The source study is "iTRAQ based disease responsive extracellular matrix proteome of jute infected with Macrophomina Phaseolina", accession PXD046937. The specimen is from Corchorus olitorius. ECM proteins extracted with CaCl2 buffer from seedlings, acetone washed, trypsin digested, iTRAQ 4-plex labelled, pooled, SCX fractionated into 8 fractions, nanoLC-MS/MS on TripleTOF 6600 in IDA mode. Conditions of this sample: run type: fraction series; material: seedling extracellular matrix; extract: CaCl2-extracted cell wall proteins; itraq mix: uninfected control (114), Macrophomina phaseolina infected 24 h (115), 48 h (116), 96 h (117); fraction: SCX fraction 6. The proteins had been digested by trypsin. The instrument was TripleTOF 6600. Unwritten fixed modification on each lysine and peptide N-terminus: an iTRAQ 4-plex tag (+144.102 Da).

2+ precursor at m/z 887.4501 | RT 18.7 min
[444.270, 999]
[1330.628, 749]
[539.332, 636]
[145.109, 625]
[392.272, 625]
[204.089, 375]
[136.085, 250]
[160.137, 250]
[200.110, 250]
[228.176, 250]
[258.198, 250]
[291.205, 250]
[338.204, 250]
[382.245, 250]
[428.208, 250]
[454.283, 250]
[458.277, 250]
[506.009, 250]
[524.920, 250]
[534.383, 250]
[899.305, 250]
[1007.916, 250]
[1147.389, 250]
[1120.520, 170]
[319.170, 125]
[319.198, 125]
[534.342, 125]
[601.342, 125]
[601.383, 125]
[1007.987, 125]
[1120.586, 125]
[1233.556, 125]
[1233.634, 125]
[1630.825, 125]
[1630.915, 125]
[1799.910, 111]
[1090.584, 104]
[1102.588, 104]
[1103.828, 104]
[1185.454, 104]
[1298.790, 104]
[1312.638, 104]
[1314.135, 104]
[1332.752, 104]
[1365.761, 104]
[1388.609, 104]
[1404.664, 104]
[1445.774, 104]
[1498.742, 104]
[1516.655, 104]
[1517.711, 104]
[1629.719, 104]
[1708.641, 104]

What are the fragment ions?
{"291.205": "y1", "392.272": "y2", "539.332": "y3", "1233.556": "y9", "1330.628": "y10", "1516.655": "y12", "258.198": "b1", "444.270": "b3", "1120.520": "b9", "1312.638": "y10-H2O", "1498.742": "y12-H2O", "145.109": "intact tag"}

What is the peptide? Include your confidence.
  LGEPAESYEDFTK, 99%